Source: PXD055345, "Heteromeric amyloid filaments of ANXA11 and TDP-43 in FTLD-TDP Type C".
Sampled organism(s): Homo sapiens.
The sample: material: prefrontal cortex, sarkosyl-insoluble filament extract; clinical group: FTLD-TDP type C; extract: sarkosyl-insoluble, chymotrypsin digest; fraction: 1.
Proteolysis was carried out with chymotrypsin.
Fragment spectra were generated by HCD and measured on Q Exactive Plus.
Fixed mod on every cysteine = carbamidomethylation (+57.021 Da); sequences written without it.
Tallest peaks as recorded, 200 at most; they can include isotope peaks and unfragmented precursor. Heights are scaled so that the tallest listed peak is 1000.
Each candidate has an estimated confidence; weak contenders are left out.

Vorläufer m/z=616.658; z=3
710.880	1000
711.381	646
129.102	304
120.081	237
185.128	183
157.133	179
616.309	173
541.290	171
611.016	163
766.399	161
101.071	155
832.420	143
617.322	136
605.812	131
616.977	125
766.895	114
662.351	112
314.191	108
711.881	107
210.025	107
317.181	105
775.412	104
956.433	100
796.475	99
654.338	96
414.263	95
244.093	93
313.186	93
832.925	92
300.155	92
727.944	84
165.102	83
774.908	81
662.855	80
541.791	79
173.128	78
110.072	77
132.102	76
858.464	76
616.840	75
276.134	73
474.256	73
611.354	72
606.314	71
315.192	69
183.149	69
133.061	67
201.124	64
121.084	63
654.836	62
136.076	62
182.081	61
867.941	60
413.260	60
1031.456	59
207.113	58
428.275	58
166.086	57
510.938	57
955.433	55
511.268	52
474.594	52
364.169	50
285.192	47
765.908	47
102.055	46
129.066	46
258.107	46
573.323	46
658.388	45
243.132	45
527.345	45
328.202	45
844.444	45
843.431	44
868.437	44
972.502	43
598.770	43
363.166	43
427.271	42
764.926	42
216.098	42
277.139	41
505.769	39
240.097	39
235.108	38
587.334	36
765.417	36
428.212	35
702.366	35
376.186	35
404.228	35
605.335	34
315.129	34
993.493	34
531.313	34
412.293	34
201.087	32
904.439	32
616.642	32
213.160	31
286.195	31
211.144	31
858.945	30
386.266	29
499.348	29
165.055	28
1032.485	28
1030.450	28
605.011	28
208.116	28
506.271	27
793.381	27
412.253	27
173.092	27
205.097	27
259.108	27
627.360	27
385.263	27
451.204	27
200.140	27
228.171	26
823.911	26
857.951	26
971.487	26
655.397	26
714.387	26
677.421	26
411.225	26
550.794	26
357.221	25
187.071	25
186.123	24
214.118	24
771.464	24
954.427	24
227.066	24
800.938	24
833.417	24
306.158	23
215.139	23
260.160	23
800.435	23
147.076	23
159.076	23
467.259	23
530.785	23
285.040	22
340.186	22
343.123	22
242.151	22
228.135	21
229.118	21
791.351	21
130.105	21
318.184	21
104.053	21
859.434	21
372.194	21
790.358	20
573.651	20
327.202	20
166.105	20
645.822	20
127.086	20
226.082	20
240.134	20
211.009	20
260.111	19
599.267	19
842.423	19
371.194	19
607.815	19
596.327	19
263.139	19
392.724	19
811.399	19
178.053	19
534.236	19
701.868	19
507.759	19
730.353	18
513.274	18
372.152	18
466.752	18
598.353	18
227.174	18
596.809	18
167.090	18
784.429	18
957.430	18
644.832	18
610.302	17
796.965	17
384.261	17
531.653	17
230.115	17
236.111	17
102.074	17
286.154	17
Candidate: LADQPIEAPEEPRRNL
Confidence: very strong
Monoisotopic mass: 1846.9537 Da
Matched intensity: 39%
Bonds covered: 11 of 15
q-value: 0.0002
Protein match: Utrophin (UTRN, P46939)
Residues: 2627-2642
Precursor neutral mass: 1846.952 Da
Residues the ladder does not order: P9-E10, P12-N15
Peak labels: 710.880: y12++ | 711.381: y12++ iso1 | 185.128: b2 | 157.133: a2 | 541.290: y9++ | 766.399: y13-NH3++ | 101.071: imm. Q | 832.420: y14++ | 605.812: y10++ | 766.895: y13-NH3++ iso1 | 662.351: y11++ | 711.881: y12++ iso2 | 775.412: y13++ iso1 | 832.925: y14++ iso1 | 300.155: b3 | 774.908: y13++ | 662.855: y11++ iso1 | 541.791: y9++ iso1 | 132.102: y1 | 606.314: y10++ iso1 | 867.941: y15++ | 765.908: y13-H2O++ | 102.055: imm. E | 328.202: y5++ | 868.437: y15++ iso1 | 505.769: y8++ | 428.212: b4 | 702.366: y12-NH3++ | 315.129: internal ADQ | 506.271: y8++ iso1 | 823.911: y14-NH3++ | 655.397: y5 | 411.225: internal PIEA | 340.186: internal PIE | 228.135: y2-H2O | 229.118: y2-NH3 | 859.434: y15-NH3++ | 392.724: y6++ | 701.868: y12-H2O++ | 596.809: y10-H2O++ | 102.074: imm. Q iso1